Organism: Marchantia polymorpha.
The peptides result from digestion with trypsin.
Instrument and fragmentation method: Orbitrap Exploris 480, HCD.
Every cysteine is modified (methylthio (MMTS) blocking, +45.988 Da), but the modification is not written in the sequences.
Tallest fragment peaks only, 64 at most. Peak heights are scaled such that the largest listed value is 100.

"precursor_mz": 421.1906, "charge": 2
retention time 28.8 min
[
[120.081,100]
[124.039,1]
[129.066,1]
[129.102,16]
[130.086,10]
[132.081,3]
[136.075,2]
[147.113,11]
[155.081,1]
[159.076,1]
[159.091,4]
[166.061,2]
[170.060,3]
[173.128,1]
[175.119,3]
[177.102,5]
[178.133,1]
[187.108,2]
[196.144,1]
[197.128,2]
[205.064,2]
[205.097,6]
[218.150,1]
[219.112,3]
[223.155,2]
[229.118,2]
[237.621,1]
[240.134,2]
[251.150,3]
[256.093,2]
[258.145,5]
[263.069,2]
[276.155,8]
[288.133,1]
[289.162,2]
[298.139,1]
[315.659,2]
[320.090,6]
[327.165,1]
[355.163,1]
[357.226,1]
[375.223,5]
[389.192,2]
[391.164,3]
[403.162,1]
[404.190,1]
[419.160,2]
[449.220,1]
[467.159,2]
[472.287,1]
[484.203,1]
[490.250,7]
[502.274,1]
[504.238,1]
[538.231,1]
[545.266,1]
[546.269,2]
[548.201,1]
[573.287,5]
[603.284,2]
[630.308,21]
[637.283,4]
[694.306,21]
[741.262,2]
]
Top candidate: FGM(+15.99)DVEK
Estimated confidence: almost certain, 99%
Could also be: -
Chemical formula: C36H56N8O13S; Calculated monoisotopic mass: 840.3688 Da; Precursor mass error: -2.5 ppm; Share of listed intensity explained: 78%; Bond coverage: 6 of 6; Measured neutral mass: 840.367 Da; Order taken from the database: none
Explained peaks: 147.113 [y1] | 276.155 [y2] | 375.223 [y3] | 490.250 [y4] | 637.283 [y5] | 694.306 [y6] | 205.097 [b2] | 467.159 [b4] | 129.102 [y1-H2O] | 130.086 [y1-NH3] | 258.145 [y2-H2O] | 573.287 [y5-CH4SO] | 630.308 [y6-CH4SO] | 288.133 [b3-CH4SO] | 403.162 [b4-CH4SO] | 177.102 [a2] | 389.192 [prec-CH4SO++] | 205.064 [GM(+15.99) internal] | 229.118 [VE internal] | 263.069 [M(+15.99)D internal] | 320.090 [GM(+15.99)D internal] | 419.160 [GM(+15.99)DV internal] | 120.081 [imm. F]